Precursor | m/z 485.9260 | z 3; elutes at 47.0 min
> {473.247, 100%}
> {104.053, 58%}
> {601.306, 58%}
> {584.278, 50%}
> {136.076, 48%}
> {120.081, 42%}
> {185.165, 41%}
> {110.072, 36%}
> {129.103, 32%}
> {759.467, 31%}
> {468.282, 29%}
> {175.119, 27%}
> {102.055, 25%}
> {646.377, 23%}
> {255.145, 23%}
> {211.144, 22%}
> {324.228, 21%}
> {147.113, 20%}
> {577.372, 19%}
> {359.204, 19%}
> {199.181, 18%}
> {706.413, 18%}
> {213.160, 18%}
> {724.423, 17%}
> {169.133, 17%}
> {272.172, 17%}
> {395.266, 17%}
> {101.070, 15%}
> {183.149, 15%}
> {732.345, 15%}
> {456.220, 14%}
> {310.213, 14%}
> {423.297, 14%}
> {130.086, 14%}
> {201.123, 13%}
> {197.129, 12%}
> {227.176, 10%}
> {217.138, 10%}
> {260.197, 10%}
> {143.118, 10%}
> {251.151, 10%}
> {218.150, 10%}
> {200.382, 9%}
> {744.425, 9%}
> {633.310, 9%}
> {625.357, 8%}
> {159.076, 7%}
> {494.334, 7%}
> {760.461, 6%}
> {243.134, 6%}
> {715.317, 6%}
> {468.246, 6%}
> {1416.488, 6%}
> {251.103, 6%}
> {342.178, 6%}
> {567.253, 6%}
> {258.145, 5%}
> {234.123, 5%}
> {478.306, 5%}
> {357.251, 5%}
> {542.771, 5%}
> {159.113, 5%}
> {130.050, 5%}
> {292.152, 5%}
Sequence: VPLLATEMQNSPR (99%)
Chemical formula: C62H106N18O20S
Monoisotopic mass: 1454.7551 Da
Explained intensity: 57%
Bond coverage: 10 of 12
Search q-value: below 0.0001
Source protein: Mannosylglycerate hydrolase MGH1-like glycoside hydrolase domain-containing protein (FUT82_09345, A0A0B7GWX5)
Precursor neutral mass: 1454.756 Da
Matched peaks:
175.119 → y1
272.172 → y2
359.204 → y3
473.247 → y4
601.306 → y5
732.345 → y6
197.129 → b2
310.213 → b3
423.297 → b4
494.334 → b5
724.423 → b7
255.145 → y2-NH3
342.178 → y3-NH3
456.220 → y4-NH3
584.278 → y5-NH3
292.152 → y5-H2O++
715.317 → y6-NH3
577.372 → b6-H2O
706.413 → b7-H2O
169.133 → a2
183.149 → int PL-CO
199.181 → int LL-CO
211.144 → int PL
227.176 → int LL
324.228 → int PLL
395.266 → int PLLA
625.357 → int PLLATE
101.070 → imm(Q)
102.055 → imm(E)
104.053 → imm(M)

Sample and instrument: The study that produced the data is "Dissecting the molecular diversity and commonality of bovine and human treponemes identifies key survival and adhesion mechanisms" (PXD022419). Recorded for this sample: organism: Treponema phagedenis; material: cell pellet. The digesting enzyme was trypsin. The data come from Q Exactive.